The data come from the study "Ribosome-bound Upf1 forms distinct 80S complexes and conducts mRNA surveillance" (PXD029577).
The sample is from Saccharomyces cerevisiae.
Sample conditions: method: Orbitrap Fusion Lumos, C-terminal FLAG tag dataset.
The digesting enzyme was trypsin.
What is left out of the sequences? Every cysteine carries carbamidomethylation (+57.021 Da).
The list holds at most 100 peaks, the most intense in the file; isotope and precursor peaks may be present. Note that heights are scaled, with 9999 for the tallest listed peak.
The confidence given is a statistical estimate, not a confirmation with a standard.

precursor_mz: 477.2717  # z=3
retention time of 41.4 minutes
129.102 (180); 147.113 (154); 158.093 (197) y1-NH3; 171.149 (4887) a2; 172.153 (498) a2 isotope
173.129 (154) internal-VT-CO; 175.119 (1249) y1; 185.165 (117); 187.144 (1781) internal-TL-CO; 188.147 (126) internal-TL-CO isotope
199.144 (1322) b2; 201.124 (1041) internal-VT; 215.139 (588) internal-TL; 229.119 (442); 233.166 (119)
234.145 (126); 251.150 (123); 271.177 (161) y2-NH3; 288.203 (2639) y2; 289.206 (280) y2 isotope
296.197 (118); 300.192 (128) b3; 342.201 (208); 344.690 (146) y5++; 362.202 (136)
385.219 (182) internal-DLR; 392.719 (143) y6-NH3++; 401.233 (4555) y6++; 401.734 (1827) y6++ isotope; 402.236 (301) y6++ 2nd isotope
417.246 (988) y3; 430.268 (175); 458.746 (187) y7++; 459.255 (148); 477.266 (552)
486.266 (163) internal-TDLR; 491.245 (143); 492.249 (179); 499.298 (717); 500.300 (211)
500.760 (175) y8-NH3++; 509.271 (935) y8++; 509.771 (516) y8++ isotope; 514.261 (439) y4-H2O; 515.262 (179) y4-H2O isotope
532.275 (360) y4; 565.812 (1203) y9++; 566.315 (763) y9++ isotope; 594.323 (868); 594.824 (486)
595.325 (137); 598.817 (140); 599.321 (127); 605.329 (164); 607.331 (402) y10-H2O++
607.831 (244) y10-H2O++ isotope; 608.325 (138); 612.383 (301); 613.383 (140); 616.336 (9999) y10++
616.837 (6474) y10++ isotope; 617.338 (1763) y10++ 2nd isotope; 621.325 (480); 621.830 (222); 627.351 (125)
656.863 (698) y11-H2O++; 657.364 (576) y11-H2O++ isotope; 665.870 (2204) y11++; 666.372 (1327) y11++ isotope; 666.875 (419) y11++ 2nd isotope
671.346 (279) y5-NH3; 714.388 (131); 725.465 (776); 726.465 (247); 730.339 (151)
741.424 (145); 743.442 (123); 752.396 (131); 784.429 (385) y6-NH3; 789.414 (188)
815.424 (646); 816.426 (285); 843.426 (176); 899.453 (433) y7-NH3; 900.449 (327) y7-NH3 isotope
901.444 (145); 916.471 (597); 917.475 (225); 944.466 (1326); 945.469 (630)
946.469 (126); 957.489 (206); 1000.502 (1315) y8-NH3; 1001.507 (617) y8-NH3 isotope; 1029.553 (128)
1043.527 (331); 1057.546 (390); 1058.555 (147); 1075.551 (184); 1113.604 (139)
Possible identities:
#1 VVTLTDLRDELR [0.99]
Calculated mass: 1428.7936 Da
Precursor mass error: -0.3 ppm
Explained intensity: 79%
Backbone bonds with an ion: 11 of 11
Organism: Saccharomyces cerevisiae
Probably co-isolated: DILLPNIR (2+, m/z 477.29): b2 229.119, b3 342.201, y4 499.298, y5 612.383, y6 725.465